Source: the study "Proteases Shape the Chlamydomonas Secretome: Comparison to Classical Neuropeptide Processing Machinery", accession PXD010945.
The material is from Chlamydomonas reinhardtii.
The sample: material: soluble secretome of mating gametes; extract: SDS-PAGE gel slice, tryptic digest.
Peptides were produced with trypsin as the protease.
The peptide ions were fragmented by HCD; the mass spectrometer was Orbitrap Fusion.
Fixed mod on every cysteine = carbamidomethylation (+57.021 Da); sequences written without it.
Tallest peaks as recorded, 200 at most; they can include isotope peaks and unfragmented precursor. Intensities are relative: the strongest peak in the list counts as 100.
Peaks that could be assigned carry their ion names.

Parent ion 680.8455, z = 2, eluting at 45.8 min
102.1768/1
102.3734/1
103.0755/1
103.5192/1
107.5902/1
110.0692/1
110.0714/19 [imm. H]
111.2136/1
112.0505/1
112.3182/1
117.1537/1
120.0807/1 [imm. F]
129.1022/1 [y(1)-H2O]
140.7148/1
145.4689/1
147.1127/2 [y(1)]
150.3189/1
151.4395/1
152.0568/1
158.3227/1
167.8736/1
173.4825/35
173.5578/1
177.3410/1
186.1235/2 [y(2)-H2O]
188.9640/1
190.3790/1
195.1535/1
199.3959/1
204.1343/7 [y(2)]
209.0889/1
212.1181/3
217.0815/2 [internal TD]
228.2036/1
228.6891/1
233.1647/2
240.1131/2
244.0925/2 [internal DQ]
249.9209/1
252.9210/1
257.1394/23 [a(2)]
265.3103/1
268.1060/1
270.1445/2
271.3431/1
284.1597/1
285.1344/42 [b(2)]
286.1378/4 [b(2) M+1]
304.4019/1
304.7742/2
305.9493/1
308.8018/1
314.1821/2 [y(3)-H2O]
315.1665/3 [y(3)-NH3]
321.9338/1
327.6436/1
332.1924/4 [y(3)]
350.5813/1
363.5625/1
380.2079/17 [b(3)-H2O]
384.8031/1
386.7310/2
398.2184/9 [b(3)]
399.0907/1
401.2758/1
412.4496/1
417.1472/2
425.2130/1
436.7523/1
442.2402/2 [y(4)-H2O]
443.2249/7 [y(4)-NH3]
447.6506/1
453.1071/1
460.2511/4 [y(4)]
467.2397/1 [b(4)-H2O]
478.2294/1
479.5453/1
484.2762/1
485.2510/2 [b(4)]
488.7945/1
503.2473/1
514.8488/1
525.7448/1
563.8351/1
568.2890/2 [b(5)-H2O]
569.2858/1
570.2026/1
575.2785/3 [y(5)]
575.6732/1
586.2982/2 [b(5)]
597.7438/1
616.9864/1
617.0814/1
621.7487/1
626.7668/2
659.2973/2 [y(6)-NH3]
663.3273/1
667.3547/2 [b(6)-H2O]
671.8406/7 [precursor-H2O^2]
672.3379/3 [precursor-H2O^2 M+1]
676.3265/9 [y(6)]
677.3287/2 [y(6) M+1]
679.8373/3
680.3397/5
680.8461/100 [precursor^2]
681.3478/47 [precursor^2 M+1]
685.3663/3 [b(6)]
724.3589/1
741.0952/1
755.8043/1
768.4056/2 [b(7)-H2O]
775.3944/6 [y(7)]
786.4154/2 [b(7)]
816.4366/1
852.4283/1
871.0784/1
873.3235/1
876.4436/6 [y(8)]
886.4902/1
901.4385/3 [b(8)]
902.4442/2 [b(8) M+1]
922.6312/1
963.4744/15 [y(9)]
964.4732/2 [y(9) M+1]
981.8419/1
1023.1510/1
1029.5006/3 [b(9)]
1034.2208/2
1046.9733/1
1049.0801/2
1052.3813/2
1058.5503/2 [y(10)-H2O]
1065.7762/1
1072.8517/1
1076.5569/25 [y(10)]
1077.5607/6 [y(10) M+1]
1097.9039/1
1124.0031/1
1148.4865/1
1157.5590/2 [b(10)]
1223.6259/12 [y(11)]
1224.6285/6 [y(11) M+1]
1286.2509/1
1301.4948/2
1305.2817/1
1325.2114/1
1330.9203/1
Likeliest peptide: HFLSTVTDQQGK (99%)
Monoisotopic mass: 1359.6783 Da; Precursor error: -1.3 ppm; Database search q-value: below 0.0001; Neutral mass: 1359.676 Da